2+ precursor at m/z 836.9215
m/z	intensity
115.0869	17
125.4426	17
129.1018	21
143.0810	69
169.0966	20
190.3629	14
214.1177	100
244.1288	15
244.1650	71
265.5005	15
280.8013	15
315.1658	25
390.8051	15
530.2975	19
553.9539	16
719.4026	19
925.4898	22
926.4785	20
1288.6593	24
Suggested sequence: AAAATGSFATFFSAQPK
Est. probability: 90%
Molecular formula: C77H113N19O23
Error: +1.7 ppm
Backbone bonds with an ion: 4 of 16
Source protein: Serpin family A member 4 (Serpina4, A0ABK0LIE8)
Protein positions: 404-420
Species: Rattus norvegicus
Precursor neutral mass: 1671.828 Da
Peak assignments:
ion	m/z
a2+	115.0869
y1-H2O+	129.1018
b2+	143.0810
b3+	214.1177
internal-AAT	244.1288
y2+	244.1650
internal-AAAT	315.1658
y5+	530.2975

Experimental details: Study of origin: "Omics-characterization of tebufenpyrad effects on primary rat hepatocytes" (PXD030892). The material is from Rattus norvegicus. Digestion: trypsin. The spectra were recorded on Q Exactive.